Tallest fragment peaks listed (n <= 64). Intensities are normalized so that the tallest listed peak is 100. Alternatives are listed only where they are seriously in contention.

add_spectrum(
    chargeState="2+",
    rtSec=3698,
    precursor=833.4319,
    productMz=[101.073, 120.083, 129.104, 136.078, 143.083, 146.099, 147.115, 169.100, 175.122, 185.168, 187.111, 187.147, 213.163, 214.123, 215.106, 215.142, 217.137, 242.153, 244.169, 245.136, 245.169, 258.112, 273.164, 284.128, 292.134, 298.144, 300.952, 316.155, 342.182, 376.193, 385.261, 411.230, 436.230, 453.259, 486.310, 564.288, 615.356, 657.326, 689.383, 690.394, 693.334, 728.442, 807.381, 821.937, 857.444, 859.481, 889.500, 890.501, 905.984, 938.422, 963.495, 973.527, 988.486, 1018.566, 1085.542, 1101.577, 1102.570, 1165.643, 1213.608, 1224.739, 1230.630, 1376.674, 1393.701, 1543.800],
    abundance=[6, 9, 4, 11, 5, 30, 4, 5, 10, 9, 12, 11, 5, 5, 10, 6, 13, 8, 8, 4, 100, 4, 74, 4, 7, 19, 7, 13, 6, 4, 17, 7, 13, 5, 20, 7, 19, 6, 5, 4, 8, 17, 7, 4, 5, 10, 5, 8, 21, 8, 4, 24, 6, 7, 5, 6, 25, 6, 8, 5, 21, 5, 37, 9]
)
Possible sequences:
  (+26)-VFYQENMIETPLR	0.85
  anything else	0.15
Monoisotopic mass: 1664.8232 Da
Explained intensity: 61%
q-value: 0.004
Protein's organism: Brochothrix thermosphacta
Residues whose order the peaks leave open: V1-F2, P11-L12
Peak identities:
- Imm-Q, 101.073
- Imm-F, 120.083
- Imm-Y, 136.078
- y1, 175.122
- int(MI), 245.136
- a2, 245.169
- int(QE), 258.112
- b2, 273.164
- int(YQ), 292.134
- y3, 385.261
- b3, 436.230
- y4, 486.310
- b4, 564.288
- y5, 615.356
- b5, 693.334
- y6, 728.442
- b6, 807.381
- y7, 859.481
- b7, 938.422
- y8, 973.527
- y9-NH3, 1085.542
- y9, 1102.570
- y10-NH3, 1213.608
- y10, 1230.630
- y11-NH3, 1376.674
- y11, 1393.701

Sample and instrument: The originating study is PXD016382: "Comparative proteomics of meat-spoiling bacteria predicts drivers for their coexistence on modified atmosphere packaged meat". Conditions of this sample: material: bacterial cells; medium: meat simulation medium; time: exponential growth phase. Proteins were subjected to digestion with trypsin. Instrument used: Q Exactive HF-X. Fragmentation used: HCD.